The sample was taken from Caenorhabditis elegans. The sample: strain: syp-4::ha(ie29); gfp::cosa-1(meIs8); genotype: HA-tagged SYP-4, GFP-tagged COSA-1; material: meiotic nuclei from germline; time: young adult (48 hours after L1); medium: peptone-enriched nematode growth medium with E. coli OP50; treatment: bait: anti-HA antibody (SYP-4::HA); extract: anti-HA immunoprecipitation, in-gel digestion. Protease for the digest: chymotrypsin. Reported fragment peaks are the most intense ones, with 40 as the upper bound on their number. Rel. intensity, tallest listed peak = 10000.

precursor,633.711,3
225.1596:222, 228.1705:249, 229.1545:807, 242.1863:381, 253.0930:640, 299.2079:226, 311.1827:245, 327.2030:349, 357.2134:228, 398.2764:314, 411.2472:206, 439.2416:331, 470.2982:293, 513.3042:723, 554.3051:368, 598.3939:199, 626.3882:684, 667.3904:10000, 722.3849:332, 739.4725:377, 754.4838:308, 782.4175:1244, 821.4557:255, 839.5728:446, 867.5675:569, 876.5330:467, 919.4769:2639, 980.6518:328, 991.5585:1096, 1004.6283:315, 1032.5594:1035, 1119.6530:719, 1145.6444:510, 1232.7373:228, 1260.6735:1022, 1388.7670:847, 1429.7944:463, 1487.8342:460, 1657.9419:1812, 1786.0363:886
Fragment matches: 229.1545 (y2+ +PL); 357.2134 (y4+ +GA); 667.3904 (y7+ +PGR); 782.4175 (y8+ +D); 919.4769 (y9+ +H); 1032.5594 (y10+ +I); 1145.6444 (y11+ +I); 1260.6735 (y12+ +D); 1388.7670 (y13+ +K); 1487.8342 (y14+ +V); 1657.9419 (y16+ +GL); 1786.0363 (y17+ +K); 242.1863 (b2+ +IK); 299.2079 (b3+ +G); 754.4838 (b7+); 867.5675 (b8+ +I); 980.6518 (b9+ +I); 1232.7373 (b11+ +HD); 225.1596 (b2-NH3+); 839.5728 (a8+); 228.1705 (internal VK); 253.0930 (internal HD); 311.1827 (internal PGR); 398.2764 (internal KGLV); 439.2416 (internal PGRGA); 470.2982 (internal KDII)
Putative IDs:
1. IKGLVKDIIHDPGRGAPL (prob. 99%)
Intensity explained: 80%
Backbone bonds with an ion: 13 of 17
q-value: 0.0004
Taxon: Caenorhabditis elegans
Precursor neutral mass: 1898.111 Da
Stretches of unproven order: P12-R14, G15-A16, P17-L18